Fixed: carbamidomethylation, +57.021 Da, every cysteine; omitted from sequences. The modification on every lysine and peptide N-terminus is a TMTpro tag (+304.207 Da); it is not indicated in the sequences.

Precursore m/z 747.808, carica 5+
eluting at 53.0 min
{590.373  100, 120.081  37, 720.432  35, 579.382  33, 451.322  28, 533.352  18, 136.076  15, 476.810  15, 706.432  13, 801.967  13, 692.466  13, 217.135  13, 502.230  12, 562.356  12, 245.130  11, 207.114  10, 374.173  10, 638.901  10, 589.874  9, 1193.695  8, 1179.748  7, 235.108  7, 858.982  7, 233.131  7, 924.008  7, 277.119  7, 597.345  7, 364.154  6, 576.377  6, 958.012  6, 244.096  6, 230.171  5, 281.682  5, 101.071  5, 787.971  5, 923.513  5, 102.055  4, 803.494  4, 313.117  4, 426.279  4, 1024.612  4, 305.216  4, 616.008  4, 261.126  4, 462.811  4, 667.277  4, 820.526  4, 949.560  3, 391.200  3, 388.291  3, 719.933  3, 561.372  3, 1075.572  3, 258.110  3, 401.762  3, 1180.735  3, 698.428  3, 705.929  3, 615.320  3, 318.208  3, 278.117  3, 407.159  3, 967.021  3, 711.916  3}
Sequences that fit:
1) KNTLNPYYNESFSFEVPFEQIQK (99%)
Chemical formula: C155[13C]21H263N33[15N]6O49
Theoretical neutral mass: 3733.9813 Da
Explained intensity: 87%
Bonds covered: 16 of 22
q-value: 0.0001
Protein match: Synaptotagmin-1 (Syt1, P46096)
Protein's organism: Mus musculus
Measured neutral mass: 3734.004 Da
Peaks accounted for:
Q immonium	101.071
E immonium	102.055
F immonium	120.081
Y immonium	136.076
SF-CO internal	207.114
PF-CO internal	217.135
PY-CO internal	233.131
SF internal	235.108
NE internal	244.096
PF internal	245.130
EQ internal	258.110
PY internal	261.126
FE internal	277.119
YN internal	278.117
y2-NH3++	281.682
whole tag	305.216
ESF internal	364.154
PFE internal	374.173
YNE internal	407.159
b2++	426.279
y1+	451.322
b3++	476.810
PFEQ internal	502.230
b4++	533.352
y2-H2O+	561.372
y2-NH3+	562.356
y2+	579.382
b5++	590.373
y7++	597.345
PFEQI internal	615.320
b6++	638.901
PYYNE internal	667.277
y3+	692.466
b7-NH3++	711.916
b7++	720.432
b8++	801.967
y4-NH3+	803.494
y4+	820.526
b9++	858.982
b10++	923.513
b10++ isotope	924.008
y5+	949.560
b11-H2O++	958.012
b11++	967.021
b13-NH3++	1075.572
b5+	1179.748
y7+	1193.695

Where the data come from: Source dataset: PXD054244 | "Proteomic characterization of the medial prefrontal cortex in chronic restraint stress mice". Organism: Mus musculus. Sample conditions: material: medial prefrontal cortex. The digesting enzyme was trypsin. The peptides were measured on Orbitrap Fusion Lumos.